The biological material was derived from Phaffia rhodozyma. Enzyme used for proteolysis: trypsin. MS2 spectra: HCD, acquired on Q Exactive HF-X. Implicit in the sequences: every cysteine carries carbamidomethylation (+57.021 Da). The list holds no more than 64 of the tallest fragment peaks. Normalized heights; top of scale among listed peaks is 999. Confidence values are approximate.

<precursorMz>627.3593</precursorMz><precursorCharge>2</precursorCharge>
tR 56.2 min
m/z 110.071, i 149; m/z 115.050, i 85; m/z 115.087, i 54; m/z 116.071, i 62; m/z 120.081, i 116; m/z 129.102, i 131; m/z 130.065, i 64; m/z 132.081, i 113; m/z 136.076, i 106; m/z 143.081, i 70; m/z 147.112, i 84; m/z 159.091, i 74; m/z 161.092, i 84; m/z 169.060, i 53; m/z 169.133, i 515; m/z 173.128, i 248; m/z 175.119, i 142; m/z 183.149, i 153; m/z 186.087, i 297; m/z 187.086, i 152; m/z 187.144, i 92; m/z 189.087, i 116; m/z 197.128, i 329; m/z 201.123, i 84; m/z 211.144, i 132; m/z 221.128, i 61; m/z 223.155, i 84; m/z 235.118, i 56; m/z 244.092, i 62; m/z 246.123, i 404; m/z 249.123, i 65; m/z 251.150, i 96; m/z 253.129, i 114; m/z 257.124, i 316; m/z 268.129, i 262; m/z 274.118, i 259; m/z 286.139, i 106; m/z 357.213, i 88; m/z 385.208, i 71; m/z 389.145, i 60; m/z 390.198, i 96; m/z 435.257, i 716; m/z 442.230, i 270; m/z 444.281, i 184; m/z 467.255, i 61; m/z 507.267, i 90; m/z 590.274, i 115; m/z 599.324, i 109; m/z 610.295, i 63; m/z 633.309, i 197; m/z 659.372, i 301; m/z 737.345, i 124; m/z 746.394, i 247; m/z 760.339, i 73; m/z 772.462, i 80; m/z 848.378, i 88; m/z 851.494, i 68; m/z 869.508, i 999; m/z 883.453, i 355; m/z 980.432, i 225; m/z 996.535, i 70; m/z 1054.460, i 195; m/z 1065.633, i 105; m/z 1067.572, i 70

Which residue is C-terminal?
Lysine, i.e. K.

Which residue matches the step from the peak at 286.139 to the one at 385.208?
Between the peaks lies a gap of 99.069, matching valine (V), for which the residue mass is 99.068.

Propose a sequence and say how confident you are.
STPVPLGGTPSIK
Est. probability: 0.99

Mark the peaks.
129.102 -> y1-H2O, 147.112 -> y1, 161.092 -> a2, 189.087 -> b2, 268.129 -> b3-H2O, 286.139 -> b3, 357.213 -> a4, 385.208 -> b4, 435.257 -> y9++, 444.281 -> y4, 659.372 -> y7, 772.462 -> y8, 851.494 -> y9-H2O, 869.508 -> y9, 1065.633 -> y11

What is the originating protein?
Zinc finger, C2HC5-type (A0A0F7SH69), residues 145 to 157.

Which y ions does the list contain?
y1, y4, y7, y8, y9 and y11.

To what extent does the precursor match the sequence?
The deviation from the calculated m/z of 627.3586 is +1.1 ppm.

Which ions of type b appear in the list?
b2, b3 and b4.